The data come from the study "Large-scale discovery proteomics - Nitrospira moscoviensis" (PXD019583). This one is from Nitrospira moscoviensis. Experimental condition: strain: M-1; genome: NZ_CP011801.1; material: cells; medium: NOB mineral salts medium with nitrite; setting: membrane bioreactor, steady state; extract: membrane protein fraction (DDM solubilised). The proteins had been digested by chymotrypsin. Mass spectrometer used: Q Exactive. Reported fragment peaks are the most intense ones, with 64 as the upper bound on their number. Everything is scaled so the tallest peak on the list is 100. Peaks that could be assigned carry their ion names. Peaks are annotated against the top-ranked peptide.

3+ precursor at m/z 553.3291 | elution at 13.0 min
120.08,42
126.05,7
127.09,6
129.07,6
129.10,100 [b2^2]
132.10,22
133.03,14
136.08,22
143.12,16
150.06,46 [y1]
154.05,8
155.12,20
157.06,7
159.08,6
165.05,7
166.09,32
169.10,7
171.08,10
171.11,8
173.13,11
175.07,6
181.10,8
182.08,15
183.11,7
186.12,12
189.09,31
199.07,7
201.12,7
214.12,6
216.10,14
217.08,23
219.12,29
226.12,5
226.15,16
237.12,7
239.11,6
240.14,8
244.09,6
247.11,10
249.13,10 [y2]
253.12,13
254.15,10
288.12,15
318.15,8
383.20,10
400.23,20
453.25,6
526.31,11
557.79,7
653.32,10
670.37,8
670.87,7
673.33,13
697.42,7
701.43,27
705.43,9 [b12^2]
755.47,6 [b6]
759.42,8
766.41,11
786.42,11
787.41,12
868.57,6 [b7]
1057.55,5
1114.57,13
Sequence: KKKQELIEKNVAVM [highly likely]
Formula: C73H132N20O21S
Precursor mass error: +3.5 ppm
Intensity explained: 20%
Backbone bonds with an ion: 5 of 13
Protein: 2-oxoglutarate:ferredoxin oxidoreductase, gamma subunit (forC, A0A0K2G856)
Species: Nitrospira moscoviensis
Neutral mass: 1656.965 Da
Termini: one end was not made by the enzyme
Stretches of unproven order: K3-L6, E8-A12